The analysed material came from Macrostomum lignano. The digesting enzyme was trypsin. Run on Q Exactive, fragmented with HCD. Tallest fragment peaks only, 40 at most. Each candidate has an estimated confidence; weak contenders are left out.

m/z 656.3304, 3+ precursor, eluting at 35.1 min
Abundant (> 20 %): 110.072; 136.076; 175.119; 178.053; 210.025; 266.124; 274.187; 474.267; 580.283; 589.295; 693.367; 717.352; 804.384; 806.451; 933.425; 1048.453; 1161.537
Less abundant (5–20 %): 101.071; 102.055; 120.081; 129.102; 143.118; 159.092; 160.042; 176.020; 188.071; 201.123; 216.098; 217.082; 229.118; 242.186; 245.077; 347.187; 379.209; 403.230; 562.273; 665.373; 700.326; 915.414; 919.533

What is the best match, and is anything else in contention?
- HQLSNLLLDESQDAEVR (very strong, 99%)

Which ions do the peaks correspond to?
175.12: y1; 274.19: y2; 403.23: y3; 474.27: y4; 589.30: y5; 717.35: y6; 804.38: y7; 933.43: y8; 1048.45: y9; 1161.54: y10; 266.12: b2; 379.21: b3; 580.28: b5; 693.37: b6; 347.19: b6++; 806.45: b7; 919.53: b8; 700.33: y6-NH3; 915.41: y8-H2O; 562.27: b5-H2O; 665.37: a6; 201.12: internal LS; 216.10: internal SQ; 217.08: internal ES; 229.12: internal LD; 245.08: internal DE; 101.07: immonium Q; 102.06: immonium E; 110.07: immonium H

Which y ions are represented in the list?
y1, y2, y3, y4, y5, y6, y7, y8, y9 and y10.

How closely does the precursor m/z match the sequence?
The expected m/z is 656.3325, making the error -3.2 ppm.

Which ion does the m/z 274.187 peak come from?
m/z 274.187, ion y2, the last 2 residues (VR), charge 1+.

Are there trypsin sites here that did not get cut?
Missed sites: 0.